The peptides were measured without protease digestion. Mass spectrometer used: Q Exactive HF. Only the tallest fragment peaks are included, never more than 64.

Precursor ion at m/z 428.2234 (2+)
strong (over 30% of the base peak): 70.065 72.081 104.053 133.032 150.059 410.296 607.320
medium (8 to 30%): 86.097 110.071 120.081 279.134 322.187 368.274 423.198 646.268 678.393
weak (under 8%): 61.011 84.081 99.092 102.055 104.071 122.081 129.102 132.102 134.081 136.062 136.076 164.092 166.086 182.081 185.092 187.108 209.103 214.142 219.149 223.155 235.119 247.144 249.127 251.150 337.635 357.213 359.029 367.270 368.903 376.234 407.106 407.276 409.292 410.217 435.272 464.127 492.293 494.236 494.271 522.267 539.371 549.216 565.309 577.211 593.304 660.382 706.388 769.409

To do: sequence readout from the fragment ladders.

Precursor: m/z 428.2234; charge: 2+; neutral mass: 854.432 Da.

Stepping through the b ions from the N-terminus, beginning from a proton (1.007):
b 322.187: +321.180 = an unread stretch
b 435.272: +113.085 = L/I
b 492.293: +57.021 = G
b 607.320: +115.027 = D
b 706.388: +99.068 = V
End of the b ladder to MH+ - H2O: 131.04 = M

These singly charged ions give only part of the sequence: (321.180 Da)LGDVM. Any L could be I.

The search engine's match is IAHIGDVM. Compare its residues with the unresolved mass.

321.180: IAH, 321.180 by calculation
Peptide mass: 854.432 Da (calculated).

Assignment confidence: almost certain
Peak labels: 150.059 y1, 104.053 imm M, 72.081 imm V, 607.320 b6, 86.097 imm L/I, 322.187 b3, 678.393 a7, 110.071 imm H, 423.198 internal-HIGD, 435.272 b4, 706.388 b7, 249.127 y2, 251.150 internal-HI, 209.103 internal-AH, 407.276 a4, 492.293 b5, 223.155 internal-HI-CO